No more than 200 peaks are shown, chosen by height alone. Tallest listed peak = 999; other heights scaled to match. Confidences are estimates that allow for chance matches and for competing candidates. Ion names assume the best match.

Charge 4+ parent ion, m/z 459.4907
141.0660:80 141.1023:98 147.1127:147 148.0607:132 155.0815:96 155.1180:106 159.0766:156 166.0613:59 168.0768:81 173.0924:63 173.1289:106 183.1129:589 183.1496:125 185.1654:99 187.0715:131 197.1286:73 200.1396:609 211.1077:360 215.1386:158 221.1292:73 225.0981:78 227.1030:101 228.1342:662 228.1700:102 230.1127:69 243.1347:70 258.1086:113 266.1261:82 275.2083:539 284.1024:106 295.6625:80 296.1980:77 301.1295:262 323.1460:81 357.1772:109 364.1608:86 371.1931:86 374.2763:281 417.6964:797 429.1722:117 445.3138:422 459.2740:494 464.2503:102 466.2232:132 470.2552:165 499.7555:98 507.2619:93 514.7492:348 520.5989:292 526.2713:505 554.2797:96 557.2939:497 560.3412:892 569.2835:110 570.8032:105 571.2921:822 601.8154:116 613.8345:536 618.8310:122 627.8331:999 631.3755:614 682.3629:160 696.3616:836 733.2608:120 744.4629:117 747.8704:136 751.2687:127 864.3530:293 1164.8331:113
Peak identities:
- 147.1127: y1
- 200.1396: a2
- 211.1077: b2-NH3
- 228.1342: b2
- 258.1086: ADA internal
- 275.2083: y2
- 357.1772: NLE internal
- 371.1931: IADA internal
- 374.2763: y3
- 445.3138: y4
- 560.3412: y5
- 601.8154: y11²⁺
- 631.3755: y6
- 744.4629: y7
- 747.8704: y13²⁺
Matches:
1. LNLEYHSSM[Oxidation]IADAVKK (prob. 0.99)
Elemental formula: C80H131N21O26S | Calculated monoisotopic mass: 1833.9295 Da | Precursor error: +2.3 ppm | Intensity explained: 31% | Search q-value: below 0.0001

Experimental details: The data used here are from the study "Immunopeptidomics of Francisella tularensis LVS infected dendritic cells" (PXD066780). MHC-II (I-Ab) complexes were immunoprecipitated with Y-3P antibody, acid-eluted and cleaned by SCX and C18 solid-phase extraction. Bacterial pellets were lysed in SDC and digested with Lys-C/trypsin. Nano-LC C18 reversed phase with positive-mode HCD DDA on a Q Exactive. Take into account that no protease digestion was applied to these peptides. Instrument = Q Exactive.